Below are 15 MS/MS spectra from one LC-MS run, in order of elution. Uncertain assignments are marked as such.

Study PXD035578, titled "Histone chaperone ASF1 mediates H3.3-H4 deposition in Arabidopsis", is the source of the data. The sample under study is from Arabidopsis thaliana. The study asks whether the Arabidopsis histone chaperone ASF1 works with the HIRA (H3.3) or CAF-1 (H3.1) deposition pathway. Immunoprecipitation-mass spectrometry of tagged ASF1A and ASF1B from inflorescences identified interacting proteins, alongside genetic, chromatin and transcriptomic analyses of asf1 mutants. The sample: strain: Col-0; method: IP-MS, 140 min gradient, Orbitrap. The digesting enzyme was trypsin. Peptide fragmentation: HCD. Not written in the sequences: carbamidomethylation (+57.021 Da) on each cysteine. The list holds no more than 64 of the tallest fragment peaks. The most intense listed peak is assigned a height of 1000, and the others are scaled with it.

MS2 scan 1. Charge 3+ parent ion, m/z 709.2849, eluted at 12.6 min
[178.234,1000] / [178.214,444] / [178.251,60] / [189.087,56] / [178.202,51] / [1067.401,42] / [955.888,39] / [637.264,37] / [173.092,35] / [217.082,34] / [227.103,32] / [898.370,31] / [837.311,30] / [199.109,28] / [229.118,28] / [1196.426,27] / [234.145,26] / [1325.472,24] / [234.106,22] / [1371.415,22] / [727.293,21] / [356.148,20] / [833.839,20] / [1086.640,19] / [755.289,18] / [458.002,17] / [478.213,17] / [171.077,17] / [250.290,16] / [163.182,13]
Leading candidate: SEPEETKEETEDDDEESK, good, 90%
Monoisotopic mass: 2124.8342 Da
Backbone bonds with an ion: 5 of 17
Order not shown by the fragments: S1-E2, P3-T6, K7-E9, T10-E11, D12-E16, S17-K18
Fragment ions: 234.145 y2; 837.311 y7; 1067.401 y9; 727.293 y12^2; 637.264 y16^3; 217.082 b2; 173.092 y3-H2O^2; 189.087 a2

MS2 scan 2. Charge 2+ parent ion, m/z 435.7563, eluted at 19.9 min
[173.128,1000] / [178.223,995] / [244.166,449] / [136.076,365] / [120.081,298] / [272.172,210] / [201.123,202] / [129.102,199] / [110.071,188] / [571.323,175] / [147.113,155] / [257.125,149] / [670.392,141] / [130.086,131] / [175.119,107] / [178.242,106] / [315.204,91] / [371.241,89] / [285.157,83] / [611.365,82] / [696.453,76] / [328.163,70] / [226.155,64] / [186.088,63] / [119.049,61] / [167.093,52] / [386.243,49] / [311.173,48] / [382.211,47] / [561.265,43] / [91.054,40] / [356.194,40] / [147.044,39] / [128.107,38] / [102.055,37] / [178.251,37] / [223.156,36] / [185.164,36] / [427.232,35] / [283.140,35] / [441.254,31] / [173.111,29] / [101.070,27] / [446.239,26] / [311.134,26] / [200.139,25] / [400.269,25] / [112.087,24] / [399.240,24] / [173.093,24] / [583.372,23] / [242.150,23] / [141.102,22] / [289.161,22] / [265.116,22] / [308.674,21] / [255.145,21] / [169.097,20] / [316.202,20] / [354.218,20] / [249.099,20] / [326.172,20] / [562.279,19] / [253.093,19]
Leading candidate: no confident match

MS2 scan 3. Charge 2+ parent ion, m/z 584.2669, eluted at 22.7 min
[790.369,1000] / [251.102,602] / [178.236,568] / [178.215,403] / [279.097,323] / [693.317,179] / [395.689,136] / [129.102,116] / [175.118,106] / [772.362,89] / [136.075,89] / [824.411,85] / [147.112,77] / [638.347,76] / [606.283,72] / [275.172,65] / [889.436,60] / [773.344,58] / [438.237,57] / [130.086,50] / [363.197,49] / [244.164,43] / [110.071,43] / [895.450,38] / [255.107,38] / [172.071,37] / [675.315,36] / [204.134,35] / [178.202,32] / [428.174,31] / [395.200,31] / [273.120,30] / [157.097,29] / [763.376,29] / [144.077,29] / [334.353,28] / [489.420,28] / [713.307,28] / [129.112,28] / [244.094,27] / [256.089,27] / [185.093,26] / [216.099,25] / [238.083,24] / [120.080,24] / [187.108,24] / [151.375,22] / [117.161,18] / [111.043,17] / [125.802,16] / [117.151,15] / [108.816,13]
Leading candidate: DYVPSNETSR, good, 95%
Monoisotopic mass: 1166.5204 Da
Backbone bonds with an ion: 6 of 9
Order not shown by the fragments: D1-Y2, N6-E7, T8-S9
Fragment ions: 175.118 y1; 363.197 y3; 606.283 y5; 693.317 y6; 790.369 y7; 395.689 y7^2; 889.436 y8; 279.097 b2; 772.362 y7-H2O; 773.344 y7-NH3; 251.102 a2; 157.097 int(PS-CO); 185.093 int(PS); 216.099 int(NE-CO); 244.094 int(NE); 428.174 int(PSNE); 129.112 imm(R); 136.075 imm(Y)

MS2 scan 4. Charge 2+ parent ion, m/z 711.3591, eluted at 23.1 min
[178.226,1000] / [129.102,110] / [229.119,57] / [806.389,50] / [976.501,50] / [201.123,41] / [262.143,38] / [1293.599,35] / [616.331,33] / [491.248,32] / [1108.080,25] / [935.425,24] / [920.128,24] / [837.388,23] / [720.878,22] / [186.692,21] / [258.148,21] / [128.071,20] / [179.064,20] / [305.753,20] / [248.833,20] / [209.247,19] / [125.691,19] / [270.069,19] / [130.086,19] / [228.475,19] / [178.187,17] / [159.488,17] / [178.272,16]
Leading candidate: KTTDAVSIDSAADK, good, 90%
Monoisotopic mass: 1420.7046 Da
Backbone bonds with an ion: 5 of 13
Order not shown by the fragments: T2-D4, A5-V6, S7-D9, S10-A12, D13-K14
Fragment ions: 262.143 y2; 491.248 y5; 806.389 y8; 976.501 y10; 1293.599 y13; 616.331 b6; 129.102 y1-H2O; 130.086 y1-NH3

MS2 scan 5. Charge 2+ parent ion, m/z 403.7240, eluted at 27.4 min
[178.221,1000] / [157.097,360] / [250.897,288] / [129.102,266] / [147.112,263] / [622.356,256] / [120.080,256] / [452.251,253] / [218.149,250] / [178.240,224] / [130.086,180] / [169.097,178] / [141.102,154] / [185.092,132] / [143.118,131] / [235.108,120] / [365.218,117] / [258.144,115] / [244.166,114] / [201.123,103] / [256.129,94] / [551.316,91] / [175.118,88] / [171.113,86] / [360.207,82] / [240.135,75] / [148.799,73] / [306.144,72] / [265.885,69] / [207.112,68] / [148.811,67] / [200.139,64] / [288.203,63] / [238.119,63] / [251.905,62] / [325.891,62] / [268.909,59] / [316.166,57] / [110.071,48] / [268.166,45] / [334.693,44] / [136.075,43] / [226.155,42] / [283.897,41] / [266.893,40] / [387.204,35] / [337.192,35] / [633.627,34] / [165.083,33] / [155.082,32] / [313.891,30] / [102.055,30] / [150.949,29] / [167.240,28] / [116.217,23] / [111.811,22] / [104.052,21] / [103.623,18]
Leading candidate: SPAVSFAK, firm, 99%
Monoisotopic mass: 805.4334 Da
Backbone bonds with an ion: 7 of 7
Order not shown by the fragments: none
Fragment ions: 147.112 y1; 218.149 y2; 365.218 y3; 452.251 y4; 551.316 y5; 622.356 y6; 360.207 y7^2; 185.092 b2; 256.129 b3; 129.102 y1-H2O; 130.086 y1-NH3; 200.139 y2-H2O; 201.123 y2-NH3; 238.119 b3-H2O; 157.097 a2; 240.135 int(AVS-H2O); 258.144 int(AVS); 268.166 int(PAV); 306.144 int(SFA); 120.080 imm(F)

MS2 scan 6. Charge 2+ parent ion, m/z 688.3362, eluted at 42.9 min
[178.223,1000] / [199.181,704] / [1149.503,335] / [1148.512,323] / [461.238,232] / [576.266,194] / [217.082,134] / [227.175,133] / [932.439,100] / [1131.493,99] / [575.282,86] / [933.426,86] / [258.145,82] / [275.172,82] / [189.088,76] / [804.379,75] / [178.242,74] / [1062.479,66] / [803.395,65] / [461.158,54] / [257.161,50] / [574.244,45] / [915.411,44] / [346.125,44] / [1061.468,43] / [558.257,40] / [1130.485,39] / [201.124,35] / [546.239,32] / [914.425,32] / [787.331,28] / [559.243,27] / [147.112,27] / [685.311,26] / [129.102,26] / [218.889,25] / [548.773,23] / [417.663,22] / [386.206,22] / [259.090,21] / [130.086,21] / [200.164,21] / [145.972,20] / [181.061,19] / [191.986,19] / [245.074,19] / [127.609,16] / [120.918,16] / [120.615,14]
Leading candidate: none found

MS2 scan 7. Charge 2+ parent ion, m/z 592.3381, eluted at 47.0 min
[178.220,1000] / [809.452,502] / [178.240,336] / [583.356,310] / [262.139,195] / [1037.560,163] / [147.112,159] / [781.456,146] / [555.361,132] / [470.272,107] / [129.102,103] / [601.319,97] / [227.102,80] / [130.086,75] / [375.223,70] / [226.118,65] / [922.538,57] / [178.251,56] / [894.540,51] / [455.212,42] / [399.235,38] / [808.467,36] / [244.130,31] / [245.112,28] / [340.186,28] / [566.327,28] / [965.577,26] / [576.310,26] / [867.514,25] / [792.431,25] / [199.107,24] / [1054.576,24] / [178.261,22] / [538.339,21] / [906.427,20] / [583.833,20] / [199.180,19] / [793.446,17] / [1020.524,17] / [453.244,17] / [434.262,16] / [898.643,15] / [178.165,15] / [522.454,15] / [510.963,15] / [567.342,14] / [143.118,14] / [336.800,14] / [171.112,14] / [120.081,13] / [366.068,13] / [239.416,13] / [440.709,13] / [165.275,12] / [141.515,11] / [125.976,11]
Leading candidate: no confident match

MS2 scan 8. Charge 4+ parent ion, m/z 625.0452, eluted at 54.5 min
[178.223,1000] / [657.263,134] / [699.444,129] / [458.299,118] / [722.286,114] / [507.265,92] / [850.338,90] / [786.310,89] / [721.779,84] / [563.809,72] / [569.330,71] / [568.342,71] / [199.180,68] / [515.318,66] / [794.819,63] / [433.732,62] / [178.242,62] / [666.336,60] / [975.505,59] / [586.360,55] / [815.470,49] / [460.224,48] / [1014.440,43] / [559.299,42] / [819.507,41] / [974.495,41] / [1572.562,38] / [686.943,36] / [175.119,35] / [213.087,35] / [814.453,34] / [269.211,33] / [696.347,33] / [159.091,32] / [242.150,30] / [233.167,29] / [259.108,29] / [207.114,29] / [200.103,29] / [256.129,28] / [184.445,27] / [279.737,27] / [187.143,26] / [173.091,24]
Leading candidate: SGSWAHDRDEGDEEQVLQPTIK, good, 90%
Monoisotopic mass: 2496.1517 Da
Backbone bonds with an ion: 7 of 21
Order not shown by the fragments: S1-D12, P19-K22
Fragment ions: 458.299 y4; 586.360 y5; 699.444 y6; 657.263 b12^2; 721.779 b13^2; 786.310 b14^2; 850.338 b15^2; 568.342 y5-H2O; 569.330 y5-NH3; 159.091 imm(W); 722.286 b13^2 isotope

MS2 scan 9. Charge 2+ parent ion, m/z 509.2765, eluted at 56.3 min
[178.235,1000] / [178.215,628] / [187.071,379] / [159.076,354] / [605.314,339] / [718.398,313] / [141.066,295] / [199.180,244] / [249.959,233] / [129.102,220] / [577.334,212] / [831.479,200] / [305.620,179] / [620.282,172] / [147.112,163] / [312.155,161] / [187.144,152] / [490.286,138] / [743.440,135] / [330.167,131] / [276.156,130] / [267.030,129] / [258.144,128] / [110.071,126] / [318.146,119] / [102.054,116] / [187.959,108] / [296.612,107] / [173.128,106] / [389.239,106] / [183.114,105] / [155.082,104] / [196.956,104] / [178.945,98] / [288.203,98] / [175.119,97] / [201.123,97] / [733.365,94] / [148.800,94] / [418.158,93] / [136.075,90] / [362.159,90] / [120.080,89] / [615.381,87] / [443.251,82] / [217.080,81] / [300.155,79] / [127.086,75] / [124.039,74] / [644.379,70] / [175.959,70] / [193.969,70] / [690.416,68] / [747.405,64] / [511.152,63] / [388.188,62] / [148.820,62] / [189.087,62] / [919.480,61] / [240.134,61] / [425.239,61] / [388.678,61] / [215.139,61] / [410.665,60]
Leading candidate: EGLIETLDK, tentative, 60%
Fragment ions: 147.112 y1; 605.314 y5; 718.398 y6; 831.479 y7; 187.071 b2; 300.155 b3; 129.102 y1-H2O; 102.054 a1; 159.076 a2; 312.155 int(TLD-H2O); 330.167 int(TLD)

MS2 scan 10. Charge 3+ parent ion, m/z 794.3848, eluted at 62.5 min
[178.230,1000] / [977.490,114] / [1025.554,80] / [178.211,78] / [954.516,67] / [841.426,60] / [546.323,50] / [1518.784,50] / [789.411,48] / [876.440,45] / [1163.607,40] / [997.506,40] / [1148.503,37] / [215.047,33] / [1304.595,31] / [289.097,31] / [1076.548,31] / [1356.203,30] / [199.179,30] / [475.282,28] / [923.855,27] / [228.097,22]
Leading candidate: no confident match

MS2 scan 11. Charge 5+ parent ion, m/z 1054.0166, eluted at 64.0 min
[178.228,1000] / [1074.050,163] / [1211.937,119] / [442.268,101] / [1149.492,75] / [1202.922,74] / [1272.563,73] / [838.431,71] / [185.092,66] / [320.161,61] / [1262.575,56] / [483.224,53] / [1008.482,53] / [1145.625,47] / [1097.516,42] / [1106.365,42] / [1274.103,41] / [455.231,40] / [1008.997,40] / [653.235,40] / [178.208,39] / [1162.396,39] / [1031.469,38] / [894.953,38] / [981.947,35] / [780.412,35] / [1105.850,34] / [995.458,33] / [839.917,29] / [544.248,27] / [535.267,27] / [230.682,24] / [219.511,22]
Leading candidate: unassigned

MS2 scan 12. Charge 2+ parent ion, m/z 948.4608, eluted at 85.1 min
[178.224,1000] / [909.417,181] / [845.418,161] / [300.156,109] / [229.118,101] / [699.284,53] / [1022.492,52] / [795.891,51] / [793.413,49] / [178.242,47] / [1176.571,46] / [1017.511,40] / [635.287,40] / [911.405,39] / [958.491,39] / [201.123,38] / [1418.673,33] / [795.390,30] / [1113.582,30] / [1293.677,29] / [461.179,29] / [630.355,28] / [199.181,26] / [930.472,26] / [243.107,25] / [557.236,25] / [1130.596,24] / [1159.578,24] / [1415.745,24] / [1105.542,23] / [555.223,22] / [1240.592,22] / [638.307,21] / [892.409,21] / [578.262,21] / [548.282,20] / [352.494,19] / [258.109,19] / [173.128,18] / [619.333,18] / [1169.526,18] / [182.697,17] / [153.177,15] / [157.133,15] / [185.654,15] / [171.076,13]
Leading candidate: no peptide assigned

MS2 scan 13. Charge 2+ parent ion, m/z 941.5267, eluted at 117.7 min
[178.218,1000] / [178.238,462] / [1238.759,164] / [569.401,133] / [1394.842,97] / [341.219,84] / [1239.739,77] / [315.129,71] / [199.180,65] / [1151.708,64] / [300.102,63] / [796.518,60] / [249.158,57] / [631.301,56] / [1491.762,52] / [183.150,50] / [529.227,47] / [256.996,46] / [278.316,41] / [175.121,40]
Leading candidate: EGMGLGVSGQGILNPILVK, good, 90%
Monoisotopic mass: 1881.0394 Da
Backbone bonds with an ion: 5 of 18
Order not shown by the fragments: E1-L5, G6-V7, G9-I12, L13-N14, P15-K19
Fragment ions: 569.401 y5; 796.518 y7; 1151.708 y11; 1238.759 y12; 1394.842 y14; 300.102 b3-H2O; 341.219 int(ILN)

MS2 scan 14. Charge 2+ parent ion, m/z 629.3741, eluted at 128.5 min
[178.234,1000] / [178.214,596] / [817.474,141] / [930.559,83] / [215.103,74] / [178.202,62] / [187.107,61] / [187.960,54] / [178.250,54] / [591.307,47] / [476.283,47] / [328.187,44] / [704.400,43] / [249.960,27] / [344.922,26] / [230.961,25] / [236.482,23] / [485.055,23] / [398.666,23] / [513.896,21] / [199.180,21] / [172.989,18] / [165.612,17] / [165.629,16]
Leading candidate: unknown

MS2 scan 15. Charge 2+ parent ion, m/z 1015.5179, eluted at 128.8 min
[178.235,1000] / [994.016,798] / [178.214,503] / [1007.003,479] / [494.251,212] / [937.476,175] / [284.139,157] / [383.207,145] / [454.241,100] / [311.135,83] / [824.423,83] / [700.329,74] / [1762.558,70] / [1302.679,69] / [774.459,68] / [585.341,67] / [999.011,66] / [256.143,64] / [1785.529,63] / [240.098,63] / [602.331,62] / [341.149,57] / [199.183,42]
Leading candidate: unidentified